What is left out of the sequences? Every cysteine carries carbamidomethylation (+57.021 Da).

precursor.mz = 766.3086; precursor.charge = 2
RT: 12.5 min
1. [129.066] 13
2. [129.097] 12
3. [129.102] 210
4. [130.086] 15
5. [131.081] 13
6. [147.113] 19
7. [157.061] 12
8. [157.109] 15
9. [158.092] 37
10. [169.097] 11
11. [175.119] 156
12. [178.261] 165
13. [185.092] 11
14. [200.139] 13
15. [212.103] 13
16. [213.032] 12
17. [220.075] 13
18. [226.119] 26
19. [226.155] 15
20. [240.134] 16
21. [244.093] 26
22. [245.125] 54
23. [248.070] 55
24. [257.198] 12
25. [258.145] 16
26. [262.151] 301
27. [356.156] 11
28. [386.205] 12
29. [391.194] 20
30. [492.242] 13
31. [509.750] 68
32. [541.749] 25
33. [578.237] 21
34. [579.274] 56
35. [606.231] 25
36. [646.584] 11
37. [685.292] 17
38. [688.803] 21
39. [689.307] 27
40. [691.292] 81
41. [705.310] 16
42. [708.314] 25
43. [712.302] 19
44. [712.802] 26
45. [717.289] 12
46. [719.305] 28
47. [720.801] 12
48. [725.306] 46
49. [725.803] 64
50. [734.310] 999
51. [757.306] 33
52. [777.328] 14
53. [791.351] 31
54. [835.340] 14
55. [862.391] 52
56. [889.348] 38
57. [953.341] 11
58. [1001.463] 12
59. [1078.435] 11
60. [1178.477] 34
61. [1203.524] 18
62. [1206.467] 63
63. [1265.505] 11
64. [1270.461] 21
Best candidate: SCSDRAM[Oxidation]ESTESR
Conf.: near certain, 99%
Molecular formula: C55H94N20O27S2
Calculated monoisotopic mass: 1530.6039 Da
Cleavages seen: 9 of 12
Source protein: Double-stranded RNA-specific adenosine deaminase (ADAR, P55265)
Residues: 975-987
Measured neutral mass: 1530.603 Da
Order taken from the database: S1-C2, S3-D4, A6-M7
Fragment assignments: parent-CH4SO++ (734.310), y2 (262.151), y1 (175.119), y6-NH3 (691.292), y9-CH4SO++ (509.750), b11-CH4SO (1206.467), y5 (579.274), b2 (248.070), y2-NH3 (245.125), y8-CH4SO (862.391), b8-CH4SO (889.348), y1-NH3 (158.092), parent-H2O++ (757.306), y7-CH4SO (791.351), y6 (708.314), b5 (606.231), y9++ (541.749), a5 (578.237), b11 (1270.461), y3 (391.194), y1-H2O (157.109), y4 (492.242), a2 (220.075), b8 (953.341)

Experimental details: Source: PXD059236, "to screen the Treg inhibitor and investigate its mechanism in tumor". Sample: Homo sapiens. Recorded for this sample: strain: HEK293T expressing RUNX1-Clu-Myc; genotype: overexpression of RUNX1-Clu-Myc; treatment: MG132 then Lanatoside C; dose: MG132 5 µM; time: MG132 1 h, then Lanatoside C 6 h. Proteins were digested with trypsin. Recorded with HCD fragmentation (instrument: Orbitrap Fusion Lumos).